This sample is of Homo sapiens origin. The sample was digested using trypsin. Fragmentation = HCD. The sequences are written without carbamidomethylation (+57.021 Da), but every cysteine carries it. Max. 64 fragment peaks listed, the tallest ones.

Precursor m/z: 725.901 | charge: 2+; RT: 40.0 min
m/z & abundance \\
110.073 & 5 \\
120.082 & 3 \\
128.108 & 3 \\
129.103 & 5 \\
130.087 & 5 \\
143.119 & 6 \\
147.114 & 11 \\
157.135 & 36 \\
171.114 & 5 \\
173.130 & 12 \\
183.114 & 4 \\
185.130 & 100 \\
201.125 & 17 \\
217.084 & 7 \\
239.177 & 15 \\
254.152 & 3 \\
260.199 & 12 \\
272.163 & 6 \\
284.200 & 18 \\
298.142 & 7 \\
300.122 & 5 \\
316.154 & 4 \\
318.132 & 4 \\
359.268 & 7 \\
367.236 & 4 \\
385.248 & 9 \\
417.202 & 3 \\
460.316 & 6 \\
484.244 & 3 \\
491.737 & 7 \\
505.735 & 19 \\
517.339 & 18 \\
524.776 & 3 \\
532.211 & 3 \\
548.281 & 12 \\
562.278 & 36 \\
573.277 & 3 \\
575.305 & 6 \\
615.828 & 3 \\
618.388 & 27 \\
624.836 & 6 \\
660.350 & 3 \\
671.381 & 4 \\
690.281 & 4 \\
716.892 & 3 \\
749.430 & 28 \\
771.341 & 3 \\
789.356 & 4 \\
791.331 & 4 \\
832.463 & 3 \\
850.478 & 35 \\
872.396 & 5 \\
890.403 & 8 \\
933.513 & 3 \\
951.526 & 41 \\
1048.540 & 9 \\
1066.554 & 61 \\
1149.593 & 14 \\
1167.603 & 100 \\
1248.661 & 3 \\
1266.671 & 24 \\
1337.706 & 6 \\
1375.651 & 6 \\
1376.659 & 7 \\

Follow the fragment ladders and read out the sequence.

Precursor record: m/z 725.901 | charge 2+ | neutral mass 1449.787 Da.

y series, C-terminal residue first, counted from water plus a proton (19.018):
y1 147.114: +128.096 = K
y2 260.199: +113.085 = L/I
y3 359.268: +99.069 = V
y4 460.316: +101.048 = T
y5 517.339: +57.023 = G
y6 618.388: +101.049 = T
y7 749.430: +131.042 = M
y8 850.478: +101.048 = T
y9 951.526: +101.048 = T
y10 1066.554: +115.028 = a gap consistent with D
y11 1167.603: +101.049 = T
y12 1266.671: +99.068 = V
y13 1337.706: +71.035 = A
From the last y ion up to MH+: 113.09 = L/I

Starting from a proton (1.007), the b series reads from the N-terminus:
b2 185.130: +184.123 = a gap that may be A + L/I (this step gives no order)
b3 284.200: +99.070 = V
b4 385.248: +101.048 = T

These steps get as far as LAVT[115.028]TTMTGTVLK, leaving the gaps open. L stands for leucine or isoleucine, which have the same mass.

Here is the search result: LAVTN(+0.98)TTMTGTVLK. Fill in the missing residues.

N(+0.98) weighs 115.027, for the gap of 115.028.
Peptide mass: 1449.775 Da (calculated).

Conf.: high
Identified fragments: b2 185.130, y11 1167.603, y10 1066.554, y9 951.526, a2 157.135, y8 850.478, y7 749.430, y6 618.388, y12 1266.671, y5 517.339, b3 284.200, internal VT 201.125, y11-H2O 1149.593, y2 260.199, internal VT-CO 173.130, y1 147.114, b4 385.248, y10-H2O 1048.540, internal VTN(+0.98)-H2O 298.142, internal TN(+0.98) 217.084, y3 359.268, internal AV-CO 143.119, y12-H2O++ 624.836, y11-H2O++ 575.305, y13 1337.706, internal AVT 272.163, y4 460.316, y1-H2O 129.103, internal TN(+0.98)T-H2O 300.122, internal AV 171.114, y1-NH3 130.087, b4-H2O 367.236, internal VTN(+0.98) 316.154, internal VT-H2O 183.114, internal TN(+0.98)T 318.132, y13-H2O++ 660.350, y12-H2O 1248.661, y9-H2O 933.513, parent-H2O++ 716.892, internal AVT-H2O 254.152, y8-H2O 832.463, internal VTN(+0.98)T 417.202, y10-H2O++ 524.776